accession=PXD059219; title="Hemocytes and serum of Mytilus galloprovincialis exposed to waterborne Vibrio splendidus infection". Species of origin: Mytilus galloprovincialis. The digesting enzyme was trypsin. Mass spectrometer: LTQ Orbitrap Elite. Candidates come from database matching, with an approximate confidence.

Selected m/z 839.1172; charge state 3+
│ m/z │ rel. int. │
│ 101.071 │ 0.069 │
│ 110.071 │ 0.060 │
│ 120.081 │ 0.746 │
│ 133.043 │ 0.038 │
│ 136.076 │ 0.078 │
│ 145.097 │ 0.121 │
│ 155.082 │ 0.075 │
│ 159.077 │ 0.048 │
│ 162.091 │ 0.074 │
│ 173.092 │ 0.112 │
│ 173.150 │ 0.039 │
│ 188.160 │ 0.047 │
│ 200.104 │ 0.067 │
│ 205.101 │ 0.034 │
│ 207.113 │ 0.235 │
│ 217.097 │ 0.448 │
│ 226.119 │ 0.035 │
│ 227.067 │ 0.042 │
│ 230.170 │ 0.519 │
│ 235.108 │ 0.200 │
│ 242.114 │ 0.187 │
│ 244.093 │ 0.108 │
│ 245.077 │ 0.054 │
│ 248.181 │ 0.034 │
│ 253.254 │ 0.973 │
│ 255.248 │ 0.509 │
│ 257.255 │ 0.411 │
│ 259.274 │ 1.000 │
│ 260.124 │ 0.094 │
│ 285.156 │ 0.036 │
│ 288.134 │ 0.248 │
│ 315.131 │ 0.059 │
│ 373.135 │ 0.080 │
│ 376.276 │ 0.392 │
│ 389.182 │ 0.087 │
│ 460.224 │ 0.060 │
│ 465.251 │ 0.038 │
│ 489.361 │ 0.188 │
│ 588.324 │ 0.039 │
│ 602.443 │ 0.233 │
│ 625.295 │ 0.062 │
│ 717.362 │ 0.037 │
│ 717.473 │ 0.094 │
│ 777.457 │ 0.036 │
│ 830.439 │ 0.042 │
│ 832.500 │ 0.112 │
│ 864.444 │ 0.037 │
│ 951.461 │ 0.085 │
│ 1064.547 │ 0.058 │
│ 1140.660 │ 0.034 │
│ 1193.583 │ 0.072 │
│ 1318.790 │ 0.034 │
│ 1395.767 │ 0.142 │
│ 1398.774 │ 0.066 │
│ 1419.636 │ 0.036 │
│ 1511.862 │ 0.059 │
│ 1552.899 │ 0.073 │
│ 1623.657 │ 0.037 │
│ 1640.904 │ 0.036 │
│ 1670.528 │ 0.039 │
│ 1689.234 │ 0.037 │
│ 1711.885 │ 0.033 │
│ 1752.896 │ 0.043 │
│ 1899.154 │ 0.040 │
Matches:
1. FSATAQDELSFEK(tmt)DDILK(tmt) (prob. 90%)
Modified residues: a TMT 6/10/11-plex tag on K13 and a TMT 6/10/11-plex tag on K18 | Elemental formula: C107[13C]8H181N23[15N]2O37 | Theoretical neutral mass: 2514.3259 Da | Precursor mass error: +1.5 ppm | Share of listed intensity explained: 46% | Backbone bonds with an ion: 8 of 17 | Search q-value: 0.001 | From protein: Growth factor receptor-binding protein 2 (MGAL_10B069296, A0A8B6FJI3) | Location: 9-26 | Protein's organism: Mytilus galloprovincialis | Precursor neutral mass: 2514.330 Da | Residues whose order the peaks leave open: F1-S2, A3-L9, S10-F11, E12-K13
Annotated peaks: 101.071: imm(Q) | 120.081: imm(F) | 207.113: a2 | 217.097: b2-H2O | 230.170: intact tag | 235.108: b2 | 242.114: internal-SAT-H2O | 260.124: internal-SAT | 288.134: b3-H2O | 315.131: internal-AQD | 373.135: internal-QDE | 376.276: y1 | 389.182: b4-H2O | 460.224: b5-H2O | 489.361: y2 | 588.324: internal-K(tmt)DD | 602.443: y3 | 717.362: internal-EK(tmt)DD | 717.473: y4 | 832.500: y5 | 1318.790: y7 | 1552.899: y9